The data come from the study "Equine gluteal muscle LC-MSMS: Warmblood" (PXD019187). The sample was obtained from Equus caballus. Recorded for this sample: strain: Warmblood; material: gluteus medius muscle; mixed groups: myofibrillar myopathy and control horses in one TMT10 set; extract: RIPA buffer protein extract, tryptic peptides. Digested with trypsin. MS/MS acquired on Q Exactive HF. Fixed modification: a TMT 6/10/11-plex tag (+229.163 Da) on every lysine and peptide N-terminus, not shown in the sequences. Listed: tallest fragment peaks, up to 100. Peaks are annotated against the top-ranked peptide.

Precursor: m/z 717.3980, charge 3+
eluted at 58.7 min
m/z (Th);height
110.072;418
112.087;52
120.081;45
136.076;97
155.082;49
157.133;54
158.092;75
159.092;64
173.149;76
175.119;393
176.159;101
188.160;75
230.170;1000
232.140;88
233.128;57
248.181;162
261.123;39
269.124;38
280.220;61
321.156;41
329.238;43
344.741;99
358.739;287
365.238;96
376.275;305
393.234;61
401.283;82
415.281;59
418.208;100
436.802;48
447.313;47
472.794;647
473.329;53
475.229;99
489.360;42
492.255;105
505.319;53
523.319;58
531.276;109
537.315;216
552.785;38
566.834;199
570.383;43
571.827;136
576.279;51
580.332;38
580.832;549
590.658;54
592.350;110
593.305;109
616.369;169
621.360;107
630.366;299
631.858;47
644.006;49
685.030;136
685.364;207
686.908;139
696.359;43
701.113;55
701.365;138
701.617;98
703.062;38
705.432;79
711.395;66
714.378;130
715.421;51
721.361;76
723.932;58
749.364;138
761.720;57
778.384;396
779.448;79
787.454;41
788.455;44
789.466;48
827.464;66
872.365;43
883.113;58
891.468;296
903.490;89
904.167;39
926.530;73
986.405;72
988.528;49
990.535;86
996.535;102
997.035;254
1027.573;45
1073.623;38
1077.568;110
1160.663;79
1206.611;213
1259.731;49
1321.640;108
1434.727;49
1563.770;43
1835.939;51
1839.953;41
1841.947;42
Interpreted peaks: y1 +R = 175.12 | y4 +GPY = 492.26 | y5 +T = 593.31 | y6 +Q = 721.36 | y7 +G = 778.38 | y8 +L = 891.47 | y9 +V = 990.54 | y10 +S = 1077.57 | y11 +E = 1206.61 | y12 +D = 1321.64 | y13 +I = 1434.73 | y14 +E = 1563.77 | b2^2 +KE = 358.74 | b3^2 +I = 415.28 | b4^2 +D = 472.79 | b5 +E = 1073.62 | b5^2 = 537.32 | b6 +S = 1160.66 | b6^2 = 580.83 | b7 +V = 1259.73 | b7^2 = 630.37 | b8^2 +L = 686.91 | b9^2 +G = 715.42 | b10^2 +Q = 779.45 | y1-NH3 = 158.09 | y2-NH3 = 321.16 | y3-NH3 = 418.21 | y4-NH3 = 475.23 | y5-NH3 = 576.28 | b6-H2O^2 = 571.83 | b7-H2O^2 = 621.36 | precursor-H2O^3 = 711.40 | internal GP = 155.08 | internal PY-CO = 233.13 | internal PY = 261.12 | imm. R-NH3 = 112.09 | imm. Y = 136.08 | tag ion = 230.17
Putative peptide: KEIDESVLGQTGPYR (prob. 99%)
PTMs: only the fixed ones; Chemical formula: C89[13C]8H158N22[15N]2O30; Calculated mass: 2149.1785 Da; Mass error: -2.9 ppm; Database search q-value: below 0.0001; Protein match: Translocase of inner mitochondrial membrane 44 (TIMM44, A0A9L0RWT6); Residues: 191-205; Protein's organism: Equus caballus; Precursor neutral mass: 2149.172 Da; Order not shown by the fragments: G12-Y14